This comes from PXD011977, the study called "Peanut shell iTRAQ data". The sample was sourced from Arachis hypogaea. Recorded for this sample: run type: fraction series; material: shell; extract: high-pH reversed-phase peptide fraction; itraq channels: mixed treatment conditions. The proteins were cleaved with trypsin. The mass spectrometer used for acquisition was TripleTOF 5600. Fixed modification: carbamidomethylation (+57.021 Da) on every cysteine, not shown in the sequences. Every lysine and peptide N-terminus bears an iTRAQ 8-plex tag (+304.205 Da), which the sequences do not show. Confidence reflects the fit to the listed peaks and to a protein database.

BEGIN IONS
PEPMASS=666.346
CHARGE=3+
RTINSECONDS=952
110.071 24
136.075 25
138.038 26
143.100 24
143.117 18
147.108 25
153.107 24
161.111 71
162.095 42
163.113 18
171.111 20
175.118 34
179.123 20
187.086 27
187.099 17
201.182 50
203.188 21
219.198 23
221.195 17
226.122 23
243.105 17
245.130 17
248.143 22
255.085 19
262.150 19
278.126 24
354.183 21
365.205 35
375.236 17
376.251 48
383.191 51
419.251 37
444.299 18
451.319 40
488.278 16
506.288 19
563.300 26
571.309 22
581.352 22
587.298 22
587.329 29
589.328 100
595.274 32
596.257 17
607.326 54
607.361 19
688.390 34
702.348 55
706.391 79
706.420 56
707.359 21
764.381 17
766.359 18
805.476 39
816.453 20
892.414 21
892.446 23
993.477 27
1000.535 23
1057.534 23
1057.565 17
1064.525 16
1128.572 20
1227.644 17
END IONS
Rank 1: NSTVVAGGGAIDM[Oxidation]EISR 99%
Modified residues: oxidation on M13; Explained intensity: 24%; Backbone bonds with an ion: 8 of 16; Stretches of unproven order: A6-E14
Peak annotations: y1 (175.118); y2 (262.150); y3 (375.236); b1 (419.251); b2-18 (488.278); b2 (506.288); b3-18 (589.328); b3 (607.326); b4-18 (688.390); b4 (706.391); b5 (805.476)